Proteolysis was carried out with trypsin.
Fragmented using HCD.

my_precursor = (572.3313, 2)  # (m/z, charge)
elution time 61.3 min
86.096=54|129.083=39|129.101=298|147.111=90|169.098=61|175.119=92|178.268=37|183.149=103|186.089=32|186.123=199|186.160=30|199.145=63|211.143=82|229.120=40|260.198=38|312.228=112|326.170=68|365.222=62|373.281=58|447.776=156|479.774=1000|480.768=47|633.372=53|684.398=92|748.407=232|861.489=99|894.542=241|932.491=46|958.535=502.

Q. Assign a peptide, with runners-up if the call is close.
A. GKPIDM(ox)VIVR (0.99)

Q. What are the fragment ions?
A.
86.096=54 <Imm-L/I>|129.083=39 <unknown>|129.101=298 <unknown>|147.111=90 <unknown>|169.098=61 <b2-17>|175.119=92 <y1>|178.268=37 <unknown>|183.149=103 <int(PI-28)>|186.089=32 <unknown>|186.123=199 <b2>|186.160=30 <unknown>|199.145=63 <unknown>|211.143=82 <int(PI)>|229.120=40 <int(ID)>|260.198=38 <unknown>|312.228=112 <int(VIV)>|326.170=68 <int(PID)>|365.222=62 <unknown>|373.281=58 <unknown>|447.776=156 <y8-64(2+)>|479.774=1000 <y8(2+)>|480.768=47 <unknown>|633.372=53 <y5>|684.398=92 <y6-64>|748.407=232 <y6>|861.489=99 <y7>|894.542=241 <y8-64>|932.491=46 <unknown>|958.535=502 <y8>.

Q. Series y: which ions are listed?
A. y1, y5, y6, y7 and y8.

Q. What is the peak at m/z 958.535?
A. The ion y8 gives the peak at m/z 958.535; it corresponds to the last 8 residues (PIDMVIVR), charge 1+.